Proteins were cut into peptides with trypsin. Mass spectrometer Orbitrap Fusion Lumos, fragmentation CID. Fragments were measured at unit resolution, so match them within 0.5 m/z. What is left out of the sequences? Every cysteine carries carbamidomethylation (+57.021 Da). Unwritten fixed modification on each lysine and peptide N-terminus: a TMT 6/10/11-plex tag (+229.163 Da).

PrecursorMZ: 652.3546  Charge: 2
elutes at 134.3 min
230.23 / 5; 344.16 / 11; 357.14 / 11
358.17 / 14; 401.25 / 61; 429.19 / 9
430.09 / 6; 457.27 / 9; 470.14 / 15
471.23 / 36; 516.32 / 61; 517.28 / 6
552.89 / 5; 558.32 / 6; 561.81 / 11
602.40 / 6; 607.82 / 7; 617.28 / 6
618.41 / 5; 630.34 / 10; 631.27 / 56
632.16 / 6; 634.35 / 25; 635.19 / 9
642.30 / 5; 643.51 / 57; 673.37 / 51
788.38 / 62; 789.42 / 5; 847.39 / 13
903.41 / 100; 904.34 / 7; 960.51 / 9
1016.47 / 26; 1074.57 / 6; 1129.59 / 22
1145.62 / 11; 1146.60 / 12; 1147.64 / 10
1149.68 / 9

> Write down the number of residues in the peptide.
10 residues long.

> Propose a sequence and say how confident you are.
GAVTDDEVIR
Assignment confidence: 0.99

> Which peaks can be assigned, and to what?
516.32 is y4, 631.27 is y5, 847.39 is y7, 358.17 is b2, 457.27 is b3, 558.32 is b4, 673.37 is b5, 788.38 is b6, 1016.47 is b8, 1129.59 is b9, 429.19 is a3, 643.51 is p-H2O++, 517.28 is y4 isotope, 632.16 is y5 isotope, 789.42 is b6 isotope

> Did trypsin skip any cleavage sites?
Missed cleavages: none.

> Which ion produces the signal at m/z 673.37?
The identity of the m/z 673.37 peak is b5: the first 5 residues (GAVTD), charge 1+.

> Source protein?
THO complex subunit 7 (Thoc7, F1LXS6), residues 2 to 11.

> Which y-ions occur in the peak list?
y4, y5 and y7.